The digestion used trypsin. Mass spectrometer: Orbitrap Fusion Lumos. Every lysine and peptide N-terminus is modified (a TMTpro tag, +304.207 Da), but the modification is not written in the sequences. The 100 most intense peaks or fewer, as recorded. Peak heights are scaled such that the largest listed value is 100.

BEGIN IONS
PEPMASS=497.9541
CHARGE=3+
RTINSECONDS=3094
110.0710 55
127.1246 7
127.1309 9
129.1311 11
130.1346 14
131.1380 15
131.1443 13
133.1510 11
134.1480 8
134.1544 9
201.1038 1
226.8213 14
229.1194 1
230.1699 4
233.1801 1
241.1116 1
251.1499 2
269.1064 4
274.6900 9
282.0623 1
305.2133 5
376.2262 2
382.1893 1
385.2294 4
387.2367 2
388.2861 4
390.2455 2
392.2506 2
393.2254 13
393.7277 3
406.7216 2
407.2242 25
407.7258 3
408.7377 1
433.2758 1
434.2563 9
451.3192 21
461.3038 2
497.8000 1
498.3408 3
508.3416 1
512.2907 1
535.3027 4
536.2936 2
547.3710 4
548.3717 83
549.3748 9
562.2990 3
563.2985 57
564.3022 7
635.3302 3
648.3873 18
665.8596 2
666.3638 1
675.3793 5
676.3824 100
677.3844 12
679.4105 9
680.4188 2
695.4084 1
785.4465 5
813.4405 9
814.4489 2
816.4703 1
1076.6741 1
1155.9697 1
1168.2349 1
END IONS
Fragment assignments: 451.3192 -> y1 | 548.3717 -> y2 | 274.6900 -> y2++ | 679.4105 -> y3 | 816.4703 -> y4 | 408.7377 -> y4++ | 434.2563 -> b1 | 563.2985 -> b2 | 676.3824 -> b3 | 813.4405 -> b4 | 407.2242 -> b4++ | 535.3027 -> a2 | 648.3873 -> a3 | 785.4465 -> a4 | 241.1116 -> internal-HM-CO | 251.1499 -> internal-IH | 269.1064 -> internal-HM | 382.1893 -> internal-IHM | 110.0710 -> imm. H | 305.2133 -> whole tag | 127.1246 -> tag reporter | 127.1309 -> tag reporter | 129.1311 -> tag reporter | 130.1346 -> tag reporter | 131.1380 -> tag reporter | 131.1443 -> tag reporter | 133.1510 -> tag reporter | 134.1480 -> tag reporter | 134.1544 -> tag reporter | 407.7258 -> b4++ iso1 | 549.3748 -> y2 iso1 | 564.3022 -> b2 iso1 | 677.3844 -> b3 iso1 | 680.4188 -> y3 iso1 | 814.4489 -> b4 iso1
Top candidate: EEIHMPK - 99%
Mods: only the fixed ones | Monoisotopic mass: 1490.8412 Da | Precursor error: -0.5 ppm | Matched intensity: 86% | Observed mass: 1490.840 Da | Specificity: one end was not made by the enzyme | Order taken from the database: none